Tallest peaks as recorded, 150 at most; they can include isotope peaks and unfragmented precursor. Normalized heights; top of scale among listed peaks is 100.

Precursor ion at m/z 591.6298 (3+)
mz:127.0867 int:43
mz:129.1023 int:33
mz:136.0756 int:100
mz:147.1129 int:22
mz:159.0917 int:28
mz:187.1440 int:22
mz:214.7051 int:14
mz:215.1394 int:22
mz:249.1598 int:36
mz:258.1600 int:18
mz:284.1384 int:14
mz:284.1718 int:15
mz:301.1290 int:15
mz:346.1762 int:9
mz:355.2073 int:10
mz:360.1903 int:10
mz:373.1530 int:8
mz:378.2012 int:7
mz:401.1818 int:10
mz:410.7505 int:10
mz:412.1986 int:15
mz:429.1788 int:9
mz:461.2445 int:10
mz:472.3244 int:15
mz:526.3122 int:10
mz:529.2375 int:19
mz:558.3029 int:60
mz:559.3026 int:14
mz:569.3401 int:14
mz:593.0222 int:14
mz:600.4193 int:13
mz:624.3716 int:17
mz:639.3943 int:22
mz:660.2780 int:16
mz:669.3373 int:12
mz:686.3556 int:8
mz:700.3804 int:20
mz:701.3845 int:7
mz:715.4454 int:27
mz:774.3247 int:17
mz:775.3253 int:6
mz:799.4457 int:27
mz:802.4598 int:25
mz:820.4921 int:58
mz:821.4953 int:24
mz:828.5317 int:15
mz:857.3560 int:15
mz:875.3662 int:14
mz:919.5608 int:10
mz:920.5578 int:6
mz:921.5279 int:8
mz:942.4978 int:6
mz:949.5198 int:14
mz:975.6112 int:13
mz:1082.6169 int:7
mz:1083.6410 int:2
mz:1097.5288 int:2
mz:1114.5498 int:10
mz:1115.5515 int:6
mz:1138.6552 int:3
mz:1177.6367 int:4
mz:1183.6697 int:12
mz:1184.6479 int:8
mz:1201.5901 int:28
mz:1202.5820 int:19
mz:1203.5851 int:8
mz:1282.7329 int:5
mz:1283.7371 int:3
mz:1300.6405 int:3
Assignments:
- 147.1129: y1
- 461.2445: y3
- 558.3029: y4
- 686.3556: y5
- 799.4457: y6
- 301.1290: b2
- 529.2375: b4
- 660.2780: b5
- 774.3247: b6
- 875.3662: b7
- 129.1023: y1-H2O
- 669.3373: y5-NH3
- 857.3560: b7-H2O
- 429.1788: b7-H2O++
- 412.1986: internal QPW
- 136.0756: imm. Y
- 159.0917: imm. W
- 559.3026: y4 isotope
- 775.3253: b6 isotope
Peptide candidates: {"HYLDMNTVLQPWQK": 0.99}
Chemical formula: C81H121N21O22S
Monoisotopic mass: 1771.8716 Da
Matched intensity: 38%
Bonds covered: 10 of 13
Source protein: E3 ubiquitin-protein ligase RNF213 (Rnf213, E9Q555)
Residues: 3131-3144
Organism: Mus musculus
Measured neutral mass: 1771.868 Da
Residues whose order the peaks leave open: H1-Y2, L3-D4, W12-Q13

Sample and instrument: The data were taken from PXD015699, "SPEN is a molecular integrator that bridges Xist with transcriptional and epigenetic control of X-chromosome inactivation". The analysed material came from Mus musculus. The study asks how the Xist-binding protein SPEN mediates gene silencing during X-chromosome loss of activity in mouse embryos and embryonic stem cells. Proteomics after GFP-trap pull-down from nuclear extracts was used to identify protein partners of SPEN's SPOC domain. Experimental condition: material: nuclear extract; extract: GFP-trap immunoprecipitate. Peptides were generated by digestion with trypsin. Instrument used: Q Exactive HF-X. Fragmentation used: HCD.